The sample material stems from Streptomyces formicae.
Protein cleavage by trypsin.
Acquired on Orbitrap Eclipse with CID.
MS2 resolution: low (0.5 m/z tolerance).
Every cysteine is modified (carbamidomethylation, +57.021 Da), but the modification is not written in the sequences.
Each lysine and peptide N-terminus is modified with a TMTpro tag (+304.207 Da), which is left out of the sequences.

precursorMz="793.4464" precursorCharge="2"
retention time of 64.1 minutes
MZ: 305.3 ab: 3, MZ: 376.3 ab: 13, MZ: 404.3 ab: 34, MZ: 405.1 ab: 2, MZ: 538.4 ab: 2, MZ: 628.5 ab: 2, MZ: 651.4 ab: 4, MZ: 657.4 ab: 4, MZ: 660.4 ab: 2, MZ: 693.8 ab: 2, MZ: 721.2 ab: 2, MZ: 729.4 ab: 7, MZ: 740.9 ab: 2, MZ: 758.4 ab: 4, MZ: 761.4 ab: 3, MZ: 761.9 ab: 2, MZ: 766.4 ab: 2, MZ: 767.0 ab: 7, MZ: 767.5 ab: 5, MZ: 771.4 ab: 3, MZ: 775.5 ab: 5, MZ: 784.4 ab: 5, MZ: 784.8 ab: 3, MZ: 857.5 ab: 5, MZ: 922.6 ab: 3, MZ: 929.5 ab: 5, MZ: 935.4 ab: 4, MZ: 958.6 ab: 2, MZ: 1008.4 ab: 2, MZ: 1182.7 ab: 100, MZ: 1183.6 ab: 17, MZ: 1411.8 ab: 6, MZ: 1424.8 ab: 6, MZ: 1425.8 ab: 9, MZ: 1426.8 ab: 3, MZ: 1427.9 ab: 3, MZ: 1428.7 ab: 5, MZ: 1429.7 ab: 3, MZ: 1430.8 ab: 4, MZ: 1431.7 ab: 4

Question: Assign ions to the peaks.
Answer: 1182.7 [y(12)], 404.3 [b(1)], 376.3 [a(1)], 729.4 [y(7)], 1411.8 [b(12)], 929.5 [y(9)], 857.5 [b(6)], 784.4 [p-H2O++], 657.4 [b(4)], 628.5 [y(6)], 958.6 [b(7)], 405.1 [b(1) M+1]

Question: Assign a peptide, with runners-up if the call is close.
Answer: {"VPGVAETPAGLDR": "99%"}

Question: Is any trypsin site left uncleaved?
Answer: Missed sites: 0.

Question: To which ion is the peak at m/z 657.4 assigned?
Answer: The signal at m/z 657.4 is annotated b(4): the first 4 residues (VPGV), charge 1+.

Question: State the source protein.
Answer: Heme ABC transporter, cell surface heme and hemoprotein receptor HmuT (KY5_2270, A0A291Q6W2), residues 292 to 304.